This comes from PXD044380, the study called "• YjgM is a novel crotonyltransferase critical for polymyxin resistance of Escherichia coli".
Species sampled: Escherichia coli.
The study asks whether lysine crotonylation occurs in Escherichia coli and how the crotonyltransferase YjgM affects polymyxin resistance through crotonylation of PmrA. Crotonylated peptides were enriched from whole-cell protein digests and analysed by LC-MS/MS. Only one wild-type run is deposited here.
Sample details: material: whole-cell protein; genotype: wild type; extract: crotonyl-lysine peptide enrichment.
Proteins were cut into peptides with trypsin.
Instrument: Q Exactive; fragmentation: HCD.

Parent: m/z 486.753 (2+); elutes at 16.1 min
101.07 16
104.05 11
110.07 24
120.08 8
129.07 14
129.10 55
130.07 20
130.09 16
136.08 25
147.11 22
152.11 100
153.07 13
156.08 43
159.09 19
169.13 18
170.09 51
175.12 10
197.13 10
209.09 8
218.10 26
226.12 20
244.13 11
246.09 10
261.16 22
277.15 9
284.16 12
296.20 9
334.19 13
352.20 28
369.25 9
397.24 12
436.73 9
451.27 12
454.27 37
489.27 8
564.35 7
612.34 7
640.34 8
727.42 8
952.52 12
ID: NMYIVK[Crotonyl]H
Certainty: 0.99
Elemental formula: C45H69N11O11S
Calculated mass: 971.4899 Da
Share of listed intensity explained: 27%
Source protein: Periplasmic oligopeptide-binding protein OppA (oppA, P23843)
Position in protein: 537-543
Measured neutral mass: 971.491 Da
Fragment ions: [(104.05, "M immonium"), (110.07, "H immonium"), (136.08, "Y immonium"), (156.08, "y1"), (218.10, "a2"), (246.09, "b2"), (334.19, "y2-H2O"), (352.20, "y2"), (451.27, "y3"), (564.35, "y4"), (727.42, "y5")]